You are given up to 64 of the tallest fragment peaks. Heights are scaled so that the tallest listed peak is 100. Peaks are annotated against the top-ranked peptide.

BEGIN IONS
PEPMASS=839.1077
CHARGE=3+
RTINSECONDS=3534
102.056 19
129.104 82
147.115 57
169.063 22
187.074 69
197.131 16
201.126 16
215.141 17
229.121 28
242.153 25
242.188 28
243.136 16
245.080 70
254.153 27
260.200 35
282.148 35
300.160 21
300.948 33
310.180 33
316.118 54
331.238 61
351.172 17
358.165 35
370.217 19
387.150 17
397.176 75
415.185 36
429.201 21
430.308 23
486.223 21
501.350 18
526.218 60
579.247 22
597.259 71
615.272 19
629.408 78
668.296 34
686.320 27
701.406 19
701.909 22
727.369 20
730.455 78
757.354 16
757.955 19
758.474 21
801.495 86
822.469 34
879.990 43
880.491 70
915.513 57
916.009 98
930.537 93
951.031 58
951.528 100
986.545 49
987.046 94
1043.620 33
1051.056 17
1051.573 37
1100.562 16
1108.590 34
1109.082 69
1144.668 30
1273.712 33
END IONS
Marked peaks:
y1 +K 147.115
y2 +L 260.200
y3 +A 331.238
y4 +V 430.308
y5 +A 501.350
y7 +GA 629.408
y8 +T 730.455
y9 +A 801.495
y10 +E 930.537
y11 +L 1043.620
y12 +T 1144.668
y13 +E 1273.712
y14^2 +K 701.406
y15^2 +L 757.955
y16^2 +E 822.469
y17^2 +N[Deamidated] 879.990
y18^2 +A 915.513
y19^2 +A 951.031
y20^2 +A 986.545
y21^2 +E 1051.056
y22^2 +D 1108.590
b2 +EG 187.074
b3 +L 300.160
b4 +D 415.185
b6 +EA 615.272
b8 +AA 757.354
b13^2 686.320
y1-18 129.104
y2-18 242.188
b2-18 169.063
b3-18 282.148
b4-18 397.176
b5-18 526.218
b6-18 597.259
b7-18 668.296
a1 102.056
internal-TL-18 197.131
internal-LD-28 201.126
internal-TL 215.141
internal-LD 229.121
internal-AAV 242.153
internal-EL 243.136
internal-DE 245.080
internal-DEA 316.118
internal-LDE 358.165
internal-LDEA 429.201
y14^2 M+1 701.909
y17^2 M+1 880.491
y18^2 M+1 916.009
y19^2 M+1 951.528
y20^2 M+1 987.046
y22^2 M+1 1109.082
Hits:
  EGLDEAAAN[Deamidated]ELKETLEATGAAVALK (confident, 98%)
Molecular formula: C107H179N27O42
Matched intensity: 89%
Bond coverage: 22 of 24
Neutral mass: 2514.301 Da

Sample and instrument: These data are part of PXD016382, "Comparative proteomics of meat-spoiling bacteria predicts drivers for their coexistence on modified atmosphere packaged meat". Conditions of this sample: material: bacterial cells; medium: meat simulation medium; time: exponential growth phase. Digestion protease: trypsin. The instrument was Q Exactive HF-X, and the fragmentation method was HCD.